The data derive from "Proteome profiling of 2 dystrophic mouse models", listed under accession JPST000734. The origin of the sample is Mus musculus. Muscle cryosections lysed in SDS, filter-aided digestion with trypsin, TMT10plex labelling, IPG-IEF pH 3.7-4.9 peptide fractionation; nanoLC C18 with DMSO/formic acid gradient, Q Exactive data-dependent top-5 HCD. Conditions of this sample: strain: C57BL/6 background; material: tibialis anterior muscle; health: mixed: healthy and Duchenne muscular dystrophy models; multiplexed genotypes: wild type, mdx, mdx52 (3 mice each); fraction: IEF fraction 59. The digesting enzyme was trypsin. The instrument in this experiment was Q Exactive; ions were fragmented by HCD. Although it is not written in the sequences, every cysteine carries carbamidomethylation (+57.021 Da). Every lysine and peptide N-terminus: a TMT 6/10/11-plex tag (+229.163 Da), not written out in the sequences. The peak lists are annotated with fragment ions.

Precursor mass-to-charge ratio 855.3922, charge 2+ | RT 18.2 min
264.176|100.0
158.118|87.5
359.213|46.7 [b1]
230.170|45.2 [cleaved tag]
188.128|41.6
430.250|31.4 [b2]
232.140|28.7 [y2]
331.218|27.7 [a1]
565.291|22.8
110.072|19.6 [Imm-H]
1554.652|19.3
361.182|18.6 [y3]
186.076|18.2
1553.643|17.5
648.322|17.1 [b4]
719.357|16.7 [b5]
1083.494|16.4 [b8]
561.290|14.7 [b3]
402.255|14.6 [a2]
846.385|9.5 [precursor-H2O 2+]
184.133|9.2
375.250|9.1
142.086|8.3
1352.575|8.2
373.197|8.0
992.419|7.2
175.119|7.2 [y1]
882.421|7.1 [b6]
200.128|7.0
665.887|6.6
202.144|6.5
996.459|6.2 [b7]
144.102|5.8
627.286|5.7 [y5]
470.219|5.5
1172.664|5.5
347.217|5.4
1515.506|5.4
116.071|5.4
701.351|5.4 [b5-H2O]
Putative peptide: EAMSAYNSHEEGR
P(correct): 99%
Mods: only the fixed ones
Molecular formula: C67[13C]4H109N20[15N]O26S
Calculated monoisotopic mass: 1708.7678 Da
Precursor mass error: +1.2 ppm
Cleavages seen: 11 of 12
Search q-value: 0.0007
Source protein: Glycogen debranching enzyme (Agl, F8VPN4)
Species: Mus musculus
Observed mass: 1708.770 Da
Residues the ladder does not order: H9-E10